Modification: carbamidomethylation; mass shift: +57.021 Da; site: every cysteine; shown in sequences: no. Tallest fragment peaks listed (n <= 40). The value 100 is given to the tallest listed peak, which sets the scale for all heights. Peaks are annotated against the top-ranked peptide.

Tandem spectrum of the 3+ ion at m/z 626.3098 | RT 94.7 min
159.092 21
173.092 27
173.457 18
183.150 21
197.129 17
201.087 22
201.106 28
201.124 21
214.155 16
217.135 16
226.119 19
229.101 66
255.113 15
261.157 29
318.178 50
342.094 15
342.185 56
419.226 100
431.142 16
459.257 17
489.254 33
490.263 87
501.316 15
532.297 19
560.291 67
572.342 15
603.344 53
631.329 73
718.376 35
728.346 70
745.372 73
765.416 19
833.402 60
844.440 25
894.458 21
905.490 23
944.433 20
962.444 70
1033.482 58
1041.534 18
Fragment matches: 261.157 -> y2+; 318.178 -> y3+; 419.226 -> y4+; 490.263 -> y5+; 603.344 -> y6+; 718.376 -> y7+; 833.402 -> y8+; 962.444 -> y9+; 1033.482 -> y10+; 229.101 -> b2+; 342.185 -> b3+; 489.254 -> b4+; 560.291 -> b5+; 631.329 -> b6+; 745.372 -> b7+; 844.440 -> b8+; 944.433 -> y9-H2O+; 728.346 -> b7-NH3+; 201.106 -> a2+; 532.297 -> a5+; 173.092 -> int. AT; 201.087 -> int. AE; 431.142 -> int. AEDD
Leading candidate: PMIFAANVAEDDLATGNK
Certainty: 99%
Theoretical neutral mass: 1875.9037 Da
Precursor error: +2.1 ppm
Source protein: Ribosome-binding ATPase YchF (ychF, D5RB30)
Protein positions: 201-218
Taxon: Fusobacterium nucleatum
Order taken from the database: P1-M2, N17-K18

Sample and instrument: Sample from Fusobacterium nucleatum subsp. nucleatum ATCC 23726. Experimental condition: strain: ATCC 23726; material: cells; genome: NZ_CP028109.1. Enzymatic digestion was performed using trypsin. Instrument and fragmentation method: Orbitrap Fusion, HCD.